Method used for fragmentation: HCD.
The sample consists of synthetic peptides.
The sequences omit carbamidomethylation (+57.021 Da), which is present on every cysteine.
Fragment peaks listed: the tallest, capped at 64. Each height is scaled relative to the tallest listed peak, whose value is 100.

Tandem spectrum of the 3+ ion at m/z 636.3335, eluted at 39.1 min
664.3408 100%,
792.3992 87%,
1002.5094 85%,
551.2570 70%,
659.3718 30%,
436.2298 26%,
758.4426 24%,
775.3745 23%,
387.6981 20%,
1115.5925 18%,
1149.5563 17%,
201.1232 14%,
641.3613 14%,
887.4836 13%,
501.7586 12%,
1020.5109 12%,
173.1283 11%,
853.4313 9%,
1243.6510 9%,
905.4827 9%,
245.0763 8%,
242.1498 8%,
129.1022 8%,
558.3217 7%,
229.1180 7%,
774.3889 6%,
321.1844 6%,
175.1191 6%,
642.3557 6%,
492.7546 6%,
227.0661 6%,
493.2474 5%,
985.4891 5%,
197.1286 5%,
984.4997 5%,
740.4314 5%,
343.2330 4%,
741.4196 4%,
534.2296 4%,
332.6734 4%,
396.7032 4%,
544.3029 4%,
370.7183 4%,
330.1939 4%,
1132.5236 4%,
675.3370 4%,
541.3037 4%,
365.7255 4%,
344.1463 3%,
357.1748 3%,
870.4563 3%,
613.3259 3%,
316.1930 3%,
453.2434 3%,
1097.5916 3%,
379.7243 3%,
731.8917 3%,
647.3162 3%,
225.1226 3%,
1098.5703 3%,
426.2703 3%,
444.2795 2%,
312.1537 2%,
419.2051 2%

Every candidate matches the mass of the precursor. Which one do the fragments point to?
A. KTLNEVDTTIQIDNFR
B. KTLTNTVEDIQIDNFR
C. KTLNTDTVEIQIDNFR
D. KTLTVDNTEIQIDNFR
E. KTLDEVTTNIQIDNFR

The answer is B. Matched b and y ions by option: 14 for A, 23 for B, 18 for C, 15 for D and 14 for E.

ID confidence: firm
Fragment matches:
- y5, 664.3408
- y6, 792.3992
- b9, 1002.5094
- y4, 551.2570
- b6, 659.3718
- y3, 436.2298
- b7, 758.4426
- y6-NH3, 775.3745
- y6-H2O++, 387.6981
- b10, 1115.5925
- y9, 1149.5563
- internal TV, 201.1232
- b6-H2O, 641.3613
- b8, 887.4836
- b9++, 501.7586
- y8, 1020.5109
- internal TV-CO, 173.1283
- b11, 1243.6510
- y7, 905.4827
- internal ED, 245.0763
- internal IQ, 242.1498
- b5, 558.3217
- internal VE, 229.1180
- y6-H2O, 774.3889
- b6-H2O++, 321.1844
- y1, 175.1191
- b9-H2O++, 492.7546
- internal ED-H2O, 227.0661
- b9-NH3++, 493.2474
- b9-NH3, 985.4891
- b9-H2O, 984.4997
- b7-H2O, 740.4314
- b3, 343.2330
- b7-NH3, 741.4196
- y4-NH3, 534.2296
- y5++, 332.6734
- y6++, 396.7032
- b7-H2O++, 370.7183
- y9-NH3, 1132.5236
- y11++, 675.3370
- internal VED, 344.1463
- internal DIQ, 357.1748
- b8-NH3, 870.4563
- b11-H2O++, 613.3259
- y7++, 453.2434
- b10-H2O, 1097.5916
- b7++, 379.7243
- y5-NH3, 647.3162
- b10-NH3, 1098.5703
- b4-H2O, 426.2703
- b4, 444.2795
- y3-NH3, 419.2051